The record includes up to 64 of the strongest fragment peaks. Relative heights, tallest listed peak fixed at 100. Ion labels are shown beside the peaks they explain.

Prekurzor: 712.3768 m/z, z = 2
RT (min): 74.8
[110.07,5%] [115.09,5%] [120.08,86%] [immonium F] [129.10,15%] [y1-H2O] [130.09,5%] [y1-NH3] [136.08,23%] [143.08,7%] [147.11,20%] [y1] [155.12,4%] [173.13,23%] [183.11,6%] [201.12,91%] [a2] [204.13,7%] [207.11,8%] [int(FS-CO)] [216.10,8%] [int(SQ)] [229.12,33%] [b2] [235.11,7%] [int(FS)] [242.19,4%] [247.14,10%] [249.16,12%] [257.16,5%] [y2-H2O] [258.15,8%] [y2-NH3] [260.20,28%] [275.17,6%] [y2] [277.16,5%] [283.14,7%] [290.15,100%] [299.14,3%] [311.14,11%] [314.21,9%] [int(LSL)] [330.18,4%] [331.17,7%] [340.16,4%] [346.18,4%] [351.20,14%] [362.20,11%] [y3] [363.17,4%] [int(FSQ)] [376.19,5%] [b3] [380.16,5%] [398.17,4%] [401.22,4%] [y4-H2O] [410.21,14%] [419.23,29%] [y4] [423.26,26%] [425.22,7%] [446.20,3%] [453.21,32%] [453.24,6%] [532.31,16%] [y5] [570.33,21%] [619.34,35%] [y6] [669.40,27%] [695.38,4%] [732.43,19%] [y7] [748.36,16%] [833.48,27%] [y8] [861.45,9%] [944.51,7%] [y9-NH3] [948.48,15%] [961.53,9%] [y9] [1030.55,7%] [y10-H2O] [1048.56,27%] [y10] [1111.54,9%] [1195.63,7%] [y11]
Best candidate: N[Deamidated]LFSQTLSLGSQK
Estimated confidence: 0.99
Other candidates: none
Formula: C62H102N16O22
Calculated mass: 1422.7355 Da
Precursor mass error: +2.5 ppm
Source protein: NAD-dependent protein deacetylase sirtuin-2 (SIRT2, Q8IXJ6)
Organism: Homo sapiens
Precursor neutral mass: 1422.739 Da
Residues the ladder does not order: N1-L2

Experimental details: This one is from Homo sapiens. Sample details: clinical group: histologically normal; time: adult; material: frontal cortex; extract: basic reversed-phase peptide fractionation; method: basic reversed-phase fractionation, LTQ Orbitrap Elite; fraction: 23. The protease here was trypsin. Fragmentation used: HCD.